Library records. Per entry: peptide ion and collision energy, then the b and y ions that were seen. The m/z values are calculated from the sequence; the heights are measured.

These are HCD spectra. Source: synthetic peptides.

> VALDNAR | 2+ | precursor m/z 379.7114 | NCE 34
  171.113 : 27 b2
  175.119 : 20 y1
  246.156 : 5 y2
  284.197 : 1 b3
  294.659 : 2 y5^2
  360.199 : 68 y3
  475.226 : 70 y4
  588.310 : 100 y5
  659.347 : 90 y6

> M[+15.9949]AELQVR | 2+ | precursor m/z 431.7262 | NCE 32
  175.119 : 36 y1
  219.080 : 32 b2
  258.169 : 2 y4^2
  274.187 : 31 y2
  348.122 : 19 b3
  402.246 : 47 y3
  461.206 : 1 b4
  515.330 : 100 y4
  589.265 : 1 b5
  644.373 : 95 y5
  715.410 : 54 y6

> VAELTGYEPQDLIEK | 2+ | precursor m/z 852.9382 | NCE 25
  147.113 : 6 y1
  171.113 : 34 b2
  276.155 : 18 y2
  300.155 : 79 b3
  389.239 : 13 y3
  413.239 : 27 b4
  421.735 : 1 y7^2
  502.324 : 9 y4
  514.287 : 21 b5
  567.787 : 1 y9^2
  571.309 : 11 b6
  617.350 : 5 y5
  646.822 : 8 y11^2
  703.364 : 10 y12^2
  734.372 : 13 b7
  745.409 : 2 y6
  767.885 : 5 y13^2
  842.462 : 95 y7
  863.415 : 17 b8
  971.504 : 50 y8
  1088.526 : 1 b10
  1134.568 : 31 y9
  1191.589 : 100 y10
  1203.553 : 1 b11
  1292.637 : 79 y11
  1316.637 : 3 b12
  1405.721 : 15 y12
  1429.721 : 3 b13
  1534.764 : 4 y13